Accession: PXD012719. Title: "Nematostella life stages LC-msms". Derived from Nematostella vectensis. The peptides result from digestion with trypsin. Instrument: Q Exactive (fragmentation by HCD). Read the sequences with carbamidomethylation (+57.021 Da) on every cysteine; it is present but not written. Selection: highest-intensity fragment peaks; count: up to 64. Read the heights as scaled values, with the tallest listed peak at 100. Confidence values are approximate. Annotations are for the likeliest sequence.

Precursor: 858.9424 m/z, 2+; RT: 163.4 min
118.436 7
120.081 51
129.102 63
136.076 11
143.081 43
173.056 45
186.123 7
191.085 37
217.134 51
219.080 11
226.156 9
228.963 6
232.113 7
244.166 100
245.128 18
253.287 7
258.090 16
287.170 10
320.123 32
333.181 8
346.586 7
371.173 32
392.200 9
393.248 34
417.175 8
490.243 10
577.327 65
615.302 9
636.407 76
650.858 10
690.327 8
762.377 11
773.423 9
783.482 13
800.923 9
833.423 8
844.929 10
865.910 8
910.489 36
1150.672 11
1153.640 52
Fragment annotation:
m/z 244.166: y2 +PK
m/z 636.407: y6
m/z 783.482: y7 +F
m/z 1153.640: y10 +PCL
m/z 577.327: y10²⁺
m/z 650.858: y11²⁺ +F
m/z 173.056: b1 +(+43.01)-E
m/z 320.123: b2 +F
m/z 417.175: b3 +P
m/z 129.102: y1-H2O
m/z 226.156: y2-H2O
m/z 217.134: int. FP-CO
m/z 245.128: int. FP
m/z 258.090: int. PC
m/z 371.173: int. PCL
m/z 393.248: int. PPVV
m/z 120.081: Imm-F
Shortlist:
* (+43.01)-EFPFPCLFPPVVPK (good, 90%)
Modified residues: carbamylation on the N-terminus
Molecular formula: C85H121N17O19S
Monoisotopic mass: 1715.8745 Da
Precursor mass error: -2.5 ppm
Explained intensity: 69%
Backbone bonds with an ion: 7 of 13
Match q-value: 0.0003
Precursor neutral mass: 1715.870 Da